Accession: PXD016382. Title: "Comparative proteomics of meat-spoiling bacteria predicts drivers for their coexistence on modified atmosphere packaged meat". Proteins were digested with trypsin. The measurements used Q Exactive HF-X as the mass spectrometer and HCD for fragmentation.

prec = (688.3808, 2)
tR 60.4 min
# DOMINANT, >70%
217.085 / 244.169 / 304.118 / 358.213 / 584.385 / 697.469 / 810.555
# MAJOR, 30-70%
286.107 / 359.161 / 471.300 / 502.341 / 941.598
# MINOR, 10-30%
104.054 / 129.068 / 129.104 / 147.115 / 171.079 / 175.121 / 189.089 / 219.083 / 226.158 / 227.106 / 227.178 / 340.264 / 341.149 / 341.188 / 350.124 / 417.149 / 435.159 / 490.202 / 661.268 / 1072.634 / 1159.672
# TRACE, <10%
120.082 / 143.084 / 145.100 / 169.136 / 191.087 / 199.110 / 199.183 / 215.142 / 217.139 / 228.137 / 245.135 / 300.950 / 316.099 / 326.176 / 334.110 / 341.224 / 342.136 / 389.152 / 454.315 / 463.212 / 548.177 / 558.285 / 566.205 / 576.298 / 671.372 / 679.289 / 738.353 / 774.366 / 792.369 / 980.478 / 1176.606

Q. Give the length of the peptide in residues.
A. Number of residues: 12.

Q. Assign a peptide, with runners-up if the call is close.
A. TDSMMLLLINPK (prob. 0.99)

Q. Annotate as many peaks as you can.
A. 104.05 [imm. M]; 129.10 [y1-H2O]; 147.12 [y1]; 189.09 [a2]; 191.09 [internal SM-CO]; 199.18 [internal LL-CO]; 217.09 [b2]; 217.14 [internal ML-CO]; 219.08 [internal SM]; 226.16 [y2-H2O]; 227.18 [internal LL]; 228.14 [internal IN]; 244.17 [y2]; 245.14 [internal ML]; 286.11 [b3-H2O]; 304.12 [b3]; 316.10 [internal DSM-H2O]; 334.11 [internal DSM]; 340.26 [internal LLL]; 341.19 [y3-NH3]; 341.22 [internal LIN]; 350.12 [internal SMM]; 358.21 [y3]; 417.15 [b4-H2O]; 435.16 [b4]; 463.21 [internal SMML]; 471.30 [y4]; 566.21 [b5]; 584.39 [y5]; 679.29 [b6]; 697.47 [y6]; 774.37 [b7-H2O]; 792.37 [b7]; 810.56 [y7]; 941.60 [y8]; 1072.63 [y9]; 1159.67 [y10]

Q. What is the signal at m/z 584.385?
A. Ion: y5. m/z: 584.385. Corresponds to the last 5 residues (LINPK), charge 1+.